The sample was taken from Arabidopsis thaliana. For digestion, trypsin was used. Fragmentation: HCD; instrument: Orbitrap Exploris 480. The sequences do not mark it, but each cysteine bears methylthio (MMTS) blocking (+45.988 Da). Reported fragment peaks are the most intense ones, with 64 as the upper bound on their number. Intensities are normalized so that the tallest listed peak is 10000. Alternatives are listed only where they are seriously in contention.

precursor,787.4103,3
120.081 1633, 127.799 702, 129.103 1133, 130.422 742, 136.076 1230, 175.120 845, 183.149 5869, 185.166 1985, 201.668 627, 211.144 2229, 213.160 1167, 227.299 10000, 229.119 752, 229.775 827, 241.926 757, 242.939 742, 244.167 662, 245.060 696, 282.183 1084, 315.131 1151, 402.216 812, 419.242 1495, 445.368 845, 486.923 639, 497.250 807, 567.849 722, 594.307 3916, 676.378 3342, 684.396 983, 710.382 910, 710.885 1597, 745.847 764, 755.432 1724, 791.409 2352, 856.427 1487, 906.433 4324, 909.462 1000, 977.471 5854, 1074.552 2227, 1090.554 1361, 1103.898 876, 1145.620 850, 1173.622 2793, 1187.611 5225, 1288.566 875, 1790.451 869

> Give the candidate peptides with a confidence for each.
KDDVLLAFDGVPIAN(deam)DGTVPFR
Assignment confidence: secure

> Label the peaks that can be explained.
120.08 immonium F, 175.12 y1+, 183.15 PI-CO internal, 185.17 VL-CO internal, 211.14 PI internal, 213.16 VL internal, 282.18 PIA internal, 402.22 y3-NH3+, 419.24 y3+, 594.31 y11++, 676.38 y6+, 684.40 b6+, 755.43 b7+, 791.41 y7+, 906.43 y8+, 977.47 y9+, 1074.55 b10+, 1090.55 y10+, 1145.62 a11+, 1173.62 b11+, 1187.61 y11+

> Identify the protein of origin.
Protease Do-like 10, mitochondrial (DEGP10, Q9FIV6), residues 359 to 380; number of other genes with the same peptide: 2.

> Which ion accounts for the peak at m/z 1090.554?
m/z 1090.554 is due to y10+, that is, the last 10 residues (IANDGTVPFR), charge 1+.

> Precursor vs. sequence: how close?
Theoretical m/z = 787.4093, thus error = +1.3 ppm.